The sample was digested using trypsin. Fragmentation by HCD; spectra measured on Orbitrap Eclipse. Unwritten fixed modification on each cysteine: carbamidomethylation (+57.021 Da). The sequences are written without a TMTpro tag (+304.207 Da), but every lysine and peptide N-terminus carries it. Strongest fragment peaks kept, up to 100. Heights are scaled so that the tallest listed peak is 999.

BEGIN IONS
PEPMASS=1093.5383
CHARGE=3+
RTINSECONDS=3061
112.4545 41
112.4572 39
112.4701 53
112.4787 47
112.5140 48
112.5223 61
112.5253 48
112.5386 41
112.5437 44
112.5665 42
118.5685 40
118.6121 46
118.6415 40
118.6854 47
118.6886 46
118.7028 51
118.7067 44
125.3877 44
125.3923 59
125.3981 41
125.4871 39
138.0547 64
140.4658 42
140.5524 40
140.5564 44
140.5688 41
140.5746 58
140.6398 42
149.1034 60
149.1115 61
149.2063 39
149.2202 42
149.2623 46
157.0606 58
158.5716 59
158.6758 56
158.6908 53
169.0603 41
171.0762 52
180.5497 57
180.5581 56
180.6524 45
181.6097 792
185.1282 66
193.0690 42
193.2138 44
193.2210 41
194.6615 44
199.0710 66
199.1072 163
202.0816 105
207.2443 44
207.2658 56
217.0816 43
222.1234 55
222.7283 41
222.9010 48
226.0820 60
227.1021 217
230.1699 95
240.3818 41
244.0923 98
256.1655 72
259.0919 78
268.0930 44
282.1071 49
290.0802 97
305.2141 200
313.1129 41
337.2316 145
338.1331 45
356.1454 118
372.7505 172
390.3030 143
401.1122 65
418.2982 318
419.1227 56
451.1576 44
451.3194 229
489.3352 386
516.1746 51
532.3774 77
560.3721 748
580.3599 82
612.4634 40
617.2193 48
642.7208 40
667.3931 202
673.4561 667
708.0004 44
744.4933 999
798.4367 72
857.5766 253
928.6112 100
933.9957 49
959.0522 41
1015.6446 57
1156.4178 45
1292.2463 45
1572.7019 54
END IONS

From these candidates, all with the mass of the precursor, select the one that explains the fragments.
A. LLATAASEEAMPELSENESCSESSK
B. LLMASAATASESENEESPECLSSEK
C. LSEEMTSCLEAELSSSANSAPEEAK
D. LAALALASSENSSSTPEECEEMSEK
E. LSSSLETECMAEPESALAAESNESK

Answer: D

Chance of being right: 0.99
Fragment annotation:
mz,ion
185.1282,internal-AL
199.0710,internal-SE-H2O
199.1072,internal-TP
202.0816,internal-NS
217.0816,internal-SE
226.0820,internal-EN-H2O
227.1021,internal-PE
244.0923,internal-EN
256.1655,internal-AAL
259.0919,internal-EE
290.0802,internal-EC
305.2141,cleaved tag
338.1331,internal-PEE-H2O
356.1454,internal-PEE
390.3030,a_1
401.1122,internal-EEC-H2O
418.2982,b_1
419.1227,internal-EEC
451.3194,y_1
489.3352,b_2
516.1746,internal-PEEC
532.3774,a_3
560.3721,b_3
580.3599,y_2
667.3931,y_3
673.4561,b_4
744.4933,b_5
798.4367,y_4
857.5766,b_6
928.6112,b_7
1015.6446,b_8